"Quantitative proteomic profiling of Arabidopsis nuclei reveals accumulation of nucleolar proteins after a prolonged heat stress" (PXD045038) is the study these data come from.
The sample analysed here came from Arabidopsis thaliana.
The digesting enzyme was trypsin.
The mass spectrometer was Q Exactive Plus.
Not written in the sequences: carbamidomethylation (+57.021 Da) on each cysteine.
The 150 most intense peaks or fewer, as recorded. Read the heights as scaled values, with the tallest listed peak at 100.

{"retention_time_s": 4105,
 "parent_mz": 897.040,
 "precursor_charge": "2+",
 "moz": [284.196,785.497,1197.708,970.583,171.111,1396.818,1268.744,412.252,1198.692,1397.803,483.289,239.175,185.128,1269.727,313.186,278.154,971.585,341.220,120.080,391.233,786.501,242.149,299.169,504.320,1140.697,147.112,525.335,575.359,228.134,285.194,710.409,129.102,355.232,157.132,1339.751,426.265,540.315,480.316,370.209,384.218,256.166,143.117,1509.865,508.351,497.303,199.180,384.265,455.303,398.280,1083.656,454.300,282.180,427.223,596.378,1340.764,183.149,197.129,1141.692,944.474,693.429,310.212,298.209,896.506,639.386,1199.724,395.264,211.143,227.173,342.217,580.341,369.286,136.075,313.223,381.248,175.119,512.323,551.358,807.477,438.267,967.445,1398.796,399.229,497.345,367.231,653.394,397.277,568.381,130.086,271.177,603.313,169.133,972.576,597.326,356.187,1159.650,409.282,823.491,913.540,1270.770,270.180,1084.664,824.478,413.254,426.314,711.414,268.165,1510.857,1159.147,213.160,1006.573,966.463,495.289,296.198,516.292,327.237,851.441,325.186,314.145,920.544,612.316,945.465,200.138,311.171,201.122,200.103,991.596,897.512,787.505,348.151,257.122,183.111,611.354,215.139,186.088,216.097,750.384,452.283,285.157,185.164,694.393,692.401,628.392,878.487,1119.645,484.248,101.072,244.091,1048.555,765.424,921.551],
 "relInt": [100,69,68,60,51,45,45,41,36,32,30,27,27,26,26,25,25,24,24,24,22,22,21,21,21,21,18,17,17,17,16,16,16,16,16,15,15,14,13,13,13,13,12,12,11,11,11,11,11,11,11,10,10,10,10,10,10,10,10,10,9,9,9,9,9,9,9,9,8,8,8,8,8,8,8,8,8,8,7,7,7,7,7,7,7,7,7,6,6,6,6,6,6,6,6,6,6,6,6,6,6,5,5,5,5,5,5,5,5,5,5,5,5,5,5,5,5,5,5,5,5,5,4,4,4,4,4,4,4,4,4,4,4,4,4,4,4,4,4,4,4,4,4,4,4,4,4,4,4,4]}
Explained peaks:
  147.112 y1
  278.154 y2
  391.233 y3
  504.320 y4
  575.359 y5
  785.497 y7
  913.540 y8
  970.583 y9
  1083.656 y10
  1140.697 y11
  1197.708 y12
  1268.744 y13
  1339.751 y14
  1396.818 y15
  1509.865 y16
  171.111 b2
  284.196 b3
  397.277 b4
  454.300 b5
  525.335 b6
  596.378 b7
  653.394 b8
  710.409 b9
  823.491 b10
  129.102 y1-H2O
  130.086 y1-NH3
  692.401 b9-H2O
  143.117 a2
  369.286 a4
  497.345 a6
  568.381 a7
  157.132 internal-AI-CO
  183.149 internal-PL-CO
  185.128 internal-AI
  186.088 internal-GQ
  199.180 internal-IL-CO
  200.103 internal-GAA
  211.143 internal-PL
  227.173 internal-IL
  228.134 internal-GGI
  242.149 internal-LGA
  257.122 internal-GAAG
  282.180 internal-PLA
  298.209 internal-AIL
  299.169 internal-IGQ
  313.186 internal-LGAA
  355.232 internal-AILG
  395.264 internal-PLAL
  508.351 internal-PLALL
  639.386 internal-PLALLM
  101.072 Imm-Q
  711.414 b9+i
  786.501 y7+i
  787.505 y7+2i
  971.585 y9+i
  1084.664 y10+i
  1141.692 y11+i
  1340.764 y14+i
  1510.857 y16+i
Proposed peptide: VAILGAAGGIGQPLALLMK
How sure: 0.99
Modified residues: none
Formula: C82H145N21O21S
Calculated monoisotopic mass: 1792.0645 Da
Share of listed intensity explained: 57%
Bond coverage: 16 of 18
Neutral mass: 1792.065 Da
Order not shown by the fragments: V1-A2, P13-L14